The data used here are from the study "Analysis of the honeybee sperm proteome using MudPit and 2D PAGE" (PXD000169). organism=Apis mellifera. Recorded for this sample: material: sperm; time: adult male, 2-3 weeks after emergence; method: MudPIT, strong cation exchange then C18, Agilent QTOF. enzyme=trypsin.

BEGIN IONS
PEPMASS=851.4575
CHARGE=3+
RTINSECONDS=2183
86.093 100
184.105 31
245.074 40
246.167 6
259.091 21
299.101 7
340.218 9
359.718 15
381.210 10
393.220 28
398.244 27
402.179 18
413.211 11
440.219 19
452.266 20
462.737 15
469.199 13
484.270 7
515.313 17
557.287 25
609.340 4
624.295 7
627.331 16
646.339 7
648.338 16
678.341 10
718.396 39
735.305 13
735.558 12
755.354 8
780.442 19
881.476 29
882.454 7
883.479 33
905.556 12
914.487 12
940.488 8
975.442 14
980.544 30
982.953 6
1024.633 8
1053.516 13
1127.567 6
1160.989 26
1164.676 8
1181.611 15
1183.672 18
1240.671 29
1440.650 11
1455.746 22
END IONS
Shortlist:
1. LAGNLASGGAAGATSLLFVYPLDFAR, strong
Modifications: none
Explained intensity: 40%
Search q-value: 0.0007
Source protein: Flotillin-1 isoform X5 (551337, A0A7M7IGE5)
Position in protein: 438-463
Species: Apis mellifera
Precursor neutral mass: 2551.351 Da
Peptide ends: one end was not made by the enzyme
Order not fixed by the main ion series: L1-S7, G8-A11, A13-L16, P21-D23, F24-R26
Explained peaks: a1 86.093, y3 393.220, b5-NH3 452.266, b7-H2O 609.340, b7 627.331, y6 718.396, y7 881.476, b11 883.479, b12 940.488, y8 980.544, y9 1127.567, b15-H2O 1181.611, y10 1240.671